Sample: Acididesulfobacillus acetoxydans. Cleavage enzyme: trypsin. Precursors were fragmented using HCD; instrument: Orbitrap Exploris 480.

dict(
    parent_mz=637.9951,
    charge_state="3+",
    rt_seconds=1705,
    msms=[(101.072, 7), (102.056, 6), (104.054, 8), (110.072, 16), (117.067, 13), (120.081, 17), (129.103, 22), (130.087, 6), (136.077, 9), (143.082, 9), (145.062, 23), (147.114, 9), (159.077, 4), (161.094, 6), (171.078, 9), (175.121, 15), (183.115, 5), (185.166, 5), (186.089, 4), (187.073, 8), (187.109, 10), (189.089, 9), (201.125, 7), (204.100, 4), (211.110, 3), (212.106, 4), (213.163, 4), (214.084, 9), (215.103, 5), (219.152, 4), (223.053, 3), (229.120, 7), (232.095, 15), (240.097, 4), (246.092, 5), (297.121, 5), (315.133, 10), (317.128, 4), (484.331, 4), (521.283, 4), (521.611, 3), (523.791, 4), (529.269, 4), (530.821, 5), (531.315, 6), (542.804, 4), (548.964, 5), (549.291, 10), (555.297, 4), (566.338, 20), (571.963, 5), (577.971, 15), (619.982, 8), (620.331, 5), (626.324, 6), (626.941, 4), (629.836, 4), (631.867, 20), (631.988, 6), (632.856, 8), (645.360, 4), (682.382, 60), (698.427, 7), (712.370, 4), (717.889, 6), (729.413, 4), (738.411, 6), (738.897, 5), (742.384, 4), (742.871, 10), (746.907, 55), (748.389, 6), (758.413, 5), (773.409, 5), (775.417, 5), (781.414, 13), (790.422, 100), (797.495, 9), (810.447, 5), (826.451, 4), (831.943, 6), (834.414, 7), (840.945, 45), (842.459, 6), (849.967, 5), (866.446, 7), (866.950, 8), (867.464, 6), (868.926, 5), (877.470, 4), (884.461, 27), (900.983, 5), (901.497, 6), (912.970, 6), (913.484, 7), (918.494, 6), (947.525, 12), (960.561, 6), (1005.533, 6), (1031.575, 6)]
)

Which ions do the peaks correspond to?
175.12 (y1 +R); 530.82 (y8++); 566.34 (y9++ +A); 631.87 (y10++ +M); 682.38 (y11++ +T); 746.91 (y12++ +E); 790.42 (y13++ +S); 840.95 (y14++ +T); 884.46 (y15++ +S); 912.97 (y16++ +G); 145.06 (b2 +SG); 232.10 (b3 +S); 781.41 (y13-H2O++); 831.94 (y14-H2O++); 214.08 (b3-H2O); 315.13 (b4-H2O); 117.07 (a2); 204.10 (a3); 631.99 (parent-H2O+++); 161.09 (internal-ST-CO); 171.08 (internal-ST-H2O); 185.17 (internal-IV-CO); 189.09 (internal-ST); 213.16 (internal-IV); 101.07 (imm(Q)); 102.06 (imm(E)); 104.05 (imm(M)); 120.08 (imm(F))

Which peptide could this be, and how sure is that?
SGSTSETMAQFLIVRER
Match confidence: 99%
Other possibilities: nothing close
Probable co-eluting peptide: MNAYVDVVIPR (2+, m/z 638.84): 246.09 (b2); 317.13 (b3); 698.43 (y6); 797.50 (y7); 960.56 (y8)